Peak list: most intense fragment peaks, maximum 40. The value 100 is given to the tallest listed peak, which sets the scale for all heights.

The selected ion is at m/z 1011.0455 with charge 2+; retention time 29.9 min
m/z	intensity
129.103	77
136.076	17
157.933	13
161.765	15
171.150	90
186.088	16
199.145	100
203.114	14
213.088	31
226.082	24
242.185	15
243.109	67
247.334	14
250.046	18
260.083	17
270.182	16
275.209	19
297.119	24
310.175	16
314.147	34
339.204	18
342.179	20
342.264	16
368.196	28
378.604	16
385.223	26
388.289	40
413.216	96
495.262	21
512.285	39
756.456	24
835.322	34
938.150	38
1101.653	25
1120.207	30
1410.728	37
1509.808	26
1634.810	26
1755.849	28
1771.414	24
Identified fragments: 275.209 [y2 +KK] | 388.289 [y3 +L] | 1410.728 [y11] | 1509.808 [y12 +V] | 199.145 [b2 +VV] | 270.182 [b3 +A] | 512.285 [b5 +NQ] | 129.103 [y1-18] | 495.262 [b5-17] | 171.150 [a2] | 242.185 [a3] | 314.147 [internal ANQ] | 342.179 [internal NQV] | 413.216 [internal VANQ] | 136.076 [Imm-Y]
Leading candidate: VVANQVVDNYYRPDLKK (confidence 0.90)
Elemental formula: C91H145N25O27
Precursor error: +1.1 ppm
Bonds covered: 6 of 16
Order taken from the database: N4-Q5, V7-D14

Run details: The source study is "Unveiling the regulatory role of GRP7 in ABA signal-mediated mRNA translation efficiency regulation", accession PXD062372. The material is from Arabidopsis thaliana. Sample details: material: seedlings, 3 days old; strain: Col-0; genotype: pACTIN2::FLAG-eL18y transgenic; extract: anti-FLAG immunoprecipitate; method: in-gel digest, nanoLC-MS/MS Q Exactive. Protease used: trypsin. Precursor fragmentation: HCD.